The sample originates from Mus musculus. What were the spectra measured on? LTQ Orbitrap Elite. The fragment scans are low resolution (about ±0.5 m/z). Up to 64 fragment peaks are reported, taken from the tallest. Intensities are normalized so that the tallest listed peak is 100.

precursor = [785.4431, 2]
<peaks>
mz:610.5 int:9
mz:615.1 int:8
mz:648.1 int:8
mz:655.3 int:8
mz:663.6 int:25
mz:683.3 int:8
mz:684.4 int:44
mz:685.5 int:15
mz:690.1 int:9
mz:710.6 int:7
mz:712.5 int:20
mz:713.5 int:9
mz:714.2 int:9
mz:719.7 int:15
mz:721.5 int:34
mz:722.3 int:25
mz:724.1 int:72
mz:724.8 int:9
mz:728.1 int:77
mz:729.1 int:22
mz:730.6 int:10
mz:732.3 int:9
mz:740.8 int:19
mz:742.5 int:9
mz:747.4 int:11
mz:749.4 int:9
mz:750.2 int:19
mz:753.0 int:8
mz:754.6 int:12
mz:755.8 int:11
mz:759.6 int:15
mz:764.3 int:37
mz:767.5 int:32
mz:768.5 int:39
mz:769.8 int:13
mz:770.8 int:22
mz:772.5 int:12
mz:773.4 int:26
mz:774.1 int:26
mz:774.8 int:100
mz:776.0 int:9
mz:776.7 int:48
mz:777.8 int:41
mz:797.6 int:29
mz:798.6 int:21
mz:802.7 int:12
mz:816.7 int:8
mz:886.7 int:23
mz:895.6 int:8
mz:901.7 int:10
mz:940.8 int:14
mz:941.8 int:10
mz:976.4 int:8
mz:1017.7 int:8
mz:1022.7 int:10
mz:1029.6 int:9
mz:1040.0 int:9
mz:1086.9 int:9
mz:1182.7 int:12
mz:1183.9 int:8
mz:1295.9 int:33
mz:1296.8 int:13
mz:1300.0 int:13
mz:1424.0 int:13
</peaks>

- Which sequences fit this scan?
  DRVLAELPQC(+57.02)LKK, confident

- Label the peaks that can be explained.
  773.4,y6
886.7,y7
1086.9,y9
728.1,y12^2
684.4,b6
797.6,b7
1022.7,b9
1182.7,b10
1295.9,b11
1424.0,b12
776.7,parent-H2O^2
685.5,b6 iso1
1183.9,b10 iso1
1296.8,b11 iso1

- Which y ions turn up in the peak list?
  y6, y7, y9 and y12.

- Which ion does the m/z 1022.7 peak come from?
  m/z 1022.7 is labelled b9, which refers to the first 9 residues (DRVLAELPQ), charge 1+.